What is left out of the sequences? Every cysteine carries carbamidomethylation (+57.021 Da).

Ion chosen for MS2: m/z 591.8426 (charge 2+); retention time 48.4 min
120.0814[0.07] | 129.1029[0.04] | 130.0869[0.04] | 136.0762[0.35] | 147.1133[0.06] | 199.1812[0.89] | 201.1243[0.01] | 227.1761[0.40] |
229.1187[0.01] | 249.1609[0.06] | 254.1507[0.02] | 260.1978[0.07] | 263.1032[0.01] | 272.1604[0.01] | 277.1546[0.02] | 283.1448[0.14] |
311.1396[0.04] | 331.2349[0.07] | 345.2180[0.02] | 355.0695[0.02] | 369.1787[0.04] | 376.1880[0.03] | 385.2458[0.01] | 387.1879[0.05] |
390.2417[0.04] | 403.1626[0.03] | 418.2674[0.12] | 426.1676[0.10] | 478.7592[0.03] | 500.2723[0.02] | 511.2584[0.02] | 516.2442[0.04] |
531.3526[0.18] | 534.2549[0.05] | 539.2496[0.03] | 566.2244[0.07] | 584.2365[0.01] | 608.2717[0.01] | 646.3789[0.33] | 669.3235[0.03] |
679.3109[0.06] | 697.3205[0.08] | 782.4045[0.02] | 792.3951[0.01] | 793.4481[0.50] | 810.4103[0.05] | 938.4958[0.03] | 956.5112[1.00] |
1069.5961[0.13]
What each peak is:
y1 147.11
y2 260.20
y3 331.23
y4 418.27
y5 531.35
y6 646.38
y7 793.45
y8 956.51
y8^2+ 478.76
y9 1069.60
b2 227.18
b3 390.24
y1-H2O 129.10
y1-NH3 130.09
y8-H2O 938.50
a2 199.18
LS internal 201.12
N(deam)L internal 229.12
LY-CO internal 249.16
LSA-H2O internal 254.15
FN(deam) internal 263.10
LSA internal 272.16
LY internal 277.15
YF-CO internal 283.14
YF internal 311.14
FN(deam)L internal 376.19
LSAI internal 385.25
N(deam)LSA internal 387.19
YFN(deam) internal 426.17
LYFN(deam) internal 539.25
imm F 120.08
imm Y 136.08
Rank 1: LLYFN(deam)LSAIK
Confidence: secure, 99%
Runners-up: none found
Matched intensity: 89%
Cleavages seen: 9 of 9
Protein match: Growth/differentiation factor 3 (GDF3, Q9NR23)
Position in protein: 108-117
Species: Homo sapiens
Observed mass: 1181.671 Da

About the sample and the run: The analysed material came from Homo sapiens. Digestion was done with trypsin. Fragmented using HCD.